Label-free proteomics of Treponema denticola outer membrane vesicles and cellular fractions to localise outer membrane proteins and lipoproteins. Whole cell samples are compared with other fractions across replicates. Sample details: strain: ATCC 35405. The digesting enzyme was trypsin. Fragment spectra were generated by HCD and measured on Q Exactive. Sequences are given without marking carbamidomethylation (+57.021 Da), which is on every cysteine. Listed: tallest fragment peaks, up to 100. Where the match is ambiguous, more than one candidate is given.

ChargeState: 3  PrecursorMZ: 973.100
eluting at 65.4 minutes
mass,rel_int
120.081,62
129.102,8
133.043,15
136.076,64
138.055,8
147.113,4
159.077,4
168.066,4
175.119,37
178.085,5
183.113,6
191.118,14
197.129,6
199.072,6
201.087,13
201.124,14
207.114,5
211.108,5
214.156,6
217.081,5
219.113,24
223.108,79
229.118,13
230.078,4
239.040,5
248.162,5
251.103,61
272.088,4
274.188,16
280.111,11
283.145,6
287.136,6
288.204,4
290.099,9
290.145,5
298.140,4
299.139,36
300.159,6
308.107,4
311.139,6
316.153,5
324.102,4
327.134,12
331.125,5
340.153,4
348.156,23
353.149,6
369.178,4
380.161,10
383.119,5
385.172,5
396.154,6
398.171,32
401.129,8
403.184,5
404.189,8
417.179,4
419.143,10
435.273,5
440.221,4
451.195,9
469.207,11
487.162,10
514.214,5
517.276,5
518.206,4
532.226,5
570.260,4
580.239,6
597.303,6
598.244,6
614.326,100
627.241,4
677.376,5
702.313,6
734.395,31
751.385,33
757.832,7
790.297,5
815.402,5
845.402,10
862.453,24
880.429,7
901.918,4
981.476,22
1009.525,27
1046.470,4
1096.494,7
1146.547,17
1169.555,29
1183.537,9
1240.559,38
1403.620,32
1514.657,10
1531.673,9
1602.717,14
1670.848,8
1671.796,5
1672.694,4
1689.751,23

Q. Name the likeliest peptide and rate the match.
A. SYFAEVESSDISAQYGSDTEHPLNDR
Assignment confidence: firm

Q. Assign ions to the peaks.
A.
614.326 y5
223.108 a2
136.076 Y immonium
120.081 F immonium
251.103 b2
1240.559 y11
175.119 y1
751.385 y6
398.171 b3
1403.620 y12
219.113 int(FA)
348.156 int(FAE)
1689.751 y15
981.476 y8
191.118 int(FA-CO)
201.124 int(IS)
1602.717 y14
201.087 int(AE)
229.118 int(EV)
469.207 b4
1514.657 b14
380.161 b3-H2O
419.143 int(ESSD)
1531.673 y13
290.099 int(SSD)
451.195 b4-H2O
1183.537 y10
404.189 y3
880.429 y7
1096.494 y9
757.832 y13-NH3++
580.239 b5-H2O
702.313 y12++
287.136 int(SAQ)
311.139 int(YF)
597.303 y5-NH3
199.072 int(ES-H2O)
183.113 int(IS-H2O)
283.145 int(YF-CO)
403.184 int(VESS)
211.108 int(EV-H2O)
316.153 int(VES)
517.276 y4
217.081 int(ES)
290.145 y2
272.088 int(SSD-H2O)
901.918 y16++
298.140 int(VES-H2O)
159.077 int(SA)
230.078 int(ND)
1046.470 y19++

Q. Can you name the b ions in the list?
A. b2, b3, b4 and b14.

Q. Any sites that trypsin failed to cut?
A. None were missed.